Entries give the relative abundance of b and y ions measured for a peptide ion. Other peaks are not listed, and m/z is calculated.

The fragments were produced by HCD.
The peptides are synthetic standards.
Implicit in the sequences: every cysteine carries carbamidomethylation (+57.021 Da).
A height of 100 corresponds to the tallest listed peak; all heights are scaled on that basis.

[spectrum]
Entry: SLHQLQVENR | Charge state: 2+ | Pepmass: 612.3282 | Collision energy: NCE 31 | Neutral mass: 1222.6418
Mass, Relative, Annotation
175.119, 13, y1
201.123, 3, b2
289.162, 30, y2
338.182, 57, b3
418.204, 10, y3
466.241, 26, b4
512.270, 100, y8++
517.273, 16, y4
579.325, 9, b5
645.331, 35, y5
707.383, 5, b6
758.416, 73, y6
806.452, 3, b7
886.474, 95, y7
1023.533, 16, y8

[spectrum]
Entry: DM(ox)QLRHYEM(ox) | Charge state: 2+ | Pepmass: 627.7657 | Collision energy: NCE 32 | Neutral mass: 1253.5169
Mass, Relative, Annotation
166.053, 75, y1
263.070, 33, b2
295.096, 32, y2
330.660, 1, b5++
391.128, 23, b3
399.190, 38, b6++
432.705, 2, y6++
458.159, 26, y3
480.721, 43, b7++
496.735, 18, y7++
545.243, 100, b8++
570.252, 25, y8++
595.218, 24, y4
660.313, 40, b5
751.319, 47, y5
797.372, 81, b6
864.403, 38, y6
960.436, 29, b7
992.462, 33, y7
1089.478, 16, b8

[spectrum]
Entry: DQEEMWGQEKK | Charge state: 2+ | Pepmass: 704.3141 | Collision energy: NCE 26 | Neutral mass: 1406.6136
Mass, Relative, Annotation
147.113, 20, y1
244.093, 100, b2
275.208, 40, y2
373.135, 40, b3
502.178, 60, b4
582.771, 40, y9++
589.330, 80, y5
633.218, 20, b5
646.801, 80, y10++
775.410, 80, y6
906.450, 80, y7
1035.493, 60, y8
1164.535, 80, y9

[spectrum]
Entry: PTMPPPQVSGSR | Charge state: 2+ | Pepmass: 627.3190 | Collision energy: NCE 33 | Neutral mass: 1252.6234
Mass, Relative, Annotation
175.119, 6, y1
199.108, 26, b2
330.148, 5, b3
365.696, 16, y7++
406.204, 3, y4
414.222, 54, y8++
427.201, 4, b4
462.749, 80, y9++
505.273, 4, y5
528.269, 3, y10++
633.331, 2, y6
730.384, 26, y7
827.437, 45, y8
924.490, 100, y9
1055.530, 14, y10
1156.578, 7, y11

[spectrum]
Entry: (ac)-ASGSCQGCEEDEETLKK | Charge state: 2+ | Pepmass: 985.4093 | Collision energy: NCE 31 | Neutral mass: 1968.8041
Mass, Relative, Annotation
147.113, 29, y1
201.087, 19, b2
258.108, 42, b3
275.208, 60, y2
345.140, 38, b4
388.292, 24, y3
489.340, 42, y4
505.171, 8, b5
618.382, 31, y5
669.298, 16, y11++
690.251, 17, b7
747.425, 47, y6
813.343, 38, y13++
856.859, 11, y14++
862.452, 29, y7
885.369, 19, y15++
928.885, 49, y16++
991.494, 33, y8
1120.537, 31, y9
1280.568, 34, y10
1337.589, 100, y11
1465.647, 19, y12